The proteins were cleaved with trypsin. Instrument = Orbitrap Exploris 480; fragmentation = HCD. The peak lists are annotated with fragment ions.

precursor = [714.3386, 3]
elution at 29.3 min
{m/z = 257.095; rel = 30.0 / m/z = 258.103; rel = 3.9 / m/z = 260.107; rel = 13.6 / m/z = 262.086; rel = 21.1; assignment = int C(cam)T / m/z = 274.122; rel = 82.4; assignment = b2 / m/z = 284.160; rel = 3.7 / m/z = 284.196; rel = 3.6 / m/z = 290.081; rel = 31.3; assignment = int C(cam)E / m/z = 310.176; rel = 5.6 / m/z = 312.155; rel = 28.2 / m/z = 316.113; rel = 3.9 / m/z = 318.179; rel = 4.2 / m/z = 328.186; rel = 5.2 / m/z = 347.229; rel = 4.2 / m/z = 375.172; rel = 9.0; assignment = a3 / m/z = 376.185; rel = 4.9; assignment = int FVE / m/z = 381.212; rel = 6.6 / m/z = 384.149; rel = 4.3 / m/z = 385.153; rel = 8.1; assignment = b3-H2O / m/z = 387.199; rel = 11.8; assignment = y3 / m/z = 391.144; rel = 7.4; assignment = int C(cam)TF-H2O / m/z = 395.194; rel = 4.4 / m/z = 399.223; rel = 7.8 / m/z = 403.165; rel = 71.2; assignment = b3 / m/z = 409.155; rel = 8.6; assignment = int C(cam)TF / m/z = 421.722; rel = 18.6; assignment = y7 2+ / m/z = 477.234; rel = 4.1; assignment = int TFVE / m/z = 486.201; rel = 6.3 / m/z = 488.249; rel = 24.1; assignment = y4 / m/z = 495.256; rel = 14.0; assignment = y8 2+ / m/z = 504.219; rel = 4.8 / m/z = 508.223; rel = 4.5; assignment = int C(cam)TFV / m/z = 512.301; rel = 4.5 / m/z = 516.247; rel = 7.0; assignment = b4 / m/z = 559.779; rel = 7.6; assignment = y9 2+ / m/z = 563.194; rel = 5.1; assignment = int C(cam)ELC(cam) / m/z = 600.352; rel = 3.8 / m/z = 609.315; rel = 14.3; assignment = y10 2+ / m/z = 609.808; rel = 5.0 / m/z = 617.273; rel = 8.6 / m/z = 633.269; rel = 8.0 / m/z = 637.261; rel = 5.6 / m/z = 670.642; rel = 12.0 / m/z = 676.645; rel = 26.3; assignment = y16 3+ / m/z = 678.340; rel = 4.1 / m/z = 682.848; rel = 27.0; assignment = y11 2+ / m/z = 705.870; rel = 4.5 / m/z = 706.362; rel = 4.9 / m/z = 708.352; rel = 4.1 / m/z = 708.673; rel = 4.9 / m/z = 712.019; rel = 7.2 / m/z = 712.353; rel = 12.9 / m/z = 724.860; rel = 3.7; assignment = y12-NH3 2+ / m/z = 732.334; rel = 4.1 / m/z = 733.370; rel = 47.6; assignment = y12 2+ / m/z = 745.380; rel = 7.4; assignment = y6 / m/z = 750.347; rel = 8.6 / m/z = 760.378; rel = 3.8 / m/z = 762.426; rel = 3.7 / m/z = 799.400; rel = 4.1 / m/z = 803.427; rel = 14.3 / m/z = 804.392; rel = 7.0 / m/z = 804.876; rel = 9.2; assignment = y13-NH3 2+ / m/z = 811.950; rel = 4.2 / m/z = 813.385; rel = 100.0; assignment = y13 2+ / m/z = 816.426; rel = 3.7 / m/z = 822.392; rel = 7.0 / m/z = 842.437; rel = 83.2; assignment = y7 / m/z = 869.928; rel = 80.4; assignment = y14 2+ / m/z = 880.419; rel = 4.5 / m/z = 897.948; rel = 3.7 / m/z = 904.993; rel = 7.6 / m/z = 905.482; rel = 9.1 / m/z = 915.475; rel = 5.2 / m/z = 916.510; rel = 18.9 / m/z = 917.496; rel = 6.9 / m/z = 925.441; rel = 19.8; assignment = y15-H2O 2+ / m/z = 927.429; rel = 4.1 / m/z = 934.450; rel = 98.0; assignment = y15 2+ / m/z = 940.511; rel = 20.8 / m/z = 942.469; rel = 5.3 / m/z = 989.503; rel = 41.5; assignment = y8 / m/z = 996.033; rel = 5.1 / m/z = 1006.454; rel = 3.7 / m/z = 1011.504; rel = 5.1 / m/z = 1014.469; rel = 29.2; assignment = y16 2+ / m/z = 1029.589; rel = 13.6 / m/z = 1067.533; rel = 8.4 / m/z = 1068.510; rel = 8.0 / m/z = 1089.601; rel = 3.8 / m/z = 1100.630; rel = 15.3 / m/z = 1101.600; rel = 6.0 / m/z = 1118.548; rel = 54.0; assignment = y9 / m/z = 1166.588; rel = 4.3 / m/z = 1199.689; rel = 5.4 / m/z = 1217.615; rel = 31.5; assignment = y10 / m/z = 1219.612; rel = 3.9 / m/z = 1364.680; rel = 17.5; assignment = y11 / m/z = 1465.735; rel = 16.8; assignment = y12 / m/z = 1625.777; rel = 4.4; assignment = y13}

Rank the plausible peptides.
LC(cam)ELC(cam)TFVEFPKETPDR
Chance of being right: 0.99